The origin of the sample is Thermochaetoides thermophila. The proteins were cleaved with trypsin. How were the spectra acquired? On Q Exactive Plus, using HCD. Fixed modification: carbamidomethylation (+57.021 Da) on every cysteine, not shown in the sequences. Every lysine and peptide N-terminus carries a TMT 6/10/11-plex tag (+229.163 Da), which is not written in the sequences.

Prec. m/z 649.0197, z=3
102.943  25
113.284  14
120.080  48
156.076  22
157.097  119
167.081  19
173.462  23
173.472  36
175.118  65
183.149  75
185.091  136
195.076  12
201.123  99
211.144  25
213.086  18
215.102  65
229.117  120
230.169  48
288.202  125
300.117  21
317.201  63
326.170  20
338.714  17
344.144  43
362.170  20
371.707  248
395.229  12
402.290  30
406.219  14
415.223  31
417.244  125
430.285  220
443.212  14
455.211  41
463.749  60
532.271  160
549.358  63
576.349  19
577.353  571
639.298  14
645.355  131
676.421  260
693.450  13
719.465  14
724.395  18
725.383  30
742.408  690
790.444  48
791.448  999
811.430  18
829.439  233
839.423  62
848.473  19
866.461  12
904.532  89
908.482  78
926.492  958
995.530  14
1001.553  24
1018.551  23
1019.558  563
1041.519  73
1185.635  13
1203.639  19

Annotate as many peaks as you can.
120.080 [imm. F] | 157.097 [int. PS-CO] | 167.081 [int. PS-H2O] | 175.118 [y(1)] | 183.149 [int. PI-CO] | 185.091 [int. PS] | 201.123 [int. DL-CO] | 211.144 [int. PI] | 213.086 [int. DP] | 215.102 [int. VD] | 229.117 [int. DL] | 230.169 [cleaved tag] | 288.202 [y(2)] | 300.117 [int. DPS] | 317.201 [b(1)] | 326.170 [int. LDP] | 344.144 [int. DLD] | 362.170 [int. FVD] | 371.707 [y(6)++] | 395.229 [int. PSPI] | 402.290 [a(2)] | 406.219 [y(7)-H2O++] | 415.223 [y(7)++] | 417.244 [y(3)] | 430.285 [b(2)] | 443.212 [int. VDLD] | 455.211 [int. PIDE] | 463.749 [y(8)++] | 532.271 [y(4)] | 549.358 [a(3)] | 577.353 [b(3)] | 639.298 [int. PSPIDE] | 645.355 [y(5)] | 676.421 [b(4)] | 724.395 [y(6)-H2O] | 725.383 [y(6)-NH3] | 742.408 [y(6)] | 791.448 [b(5)] | 811.430 [y(7)-H2O] | 829.439 [y(7)] | 904.532 [b(6)] | 908.482 [y(8)-H2O] | 926.492 [y(8)] | 1001.553 [b(7)-H2O] | 1019.558 [b(7)] | 1041.519 [y(9)] | 1185.635 [b(9)-H2O] | 1203.639 [b(9)]

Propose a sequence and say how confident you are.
{"SLFVDLDPSPIDEIR": "confident"}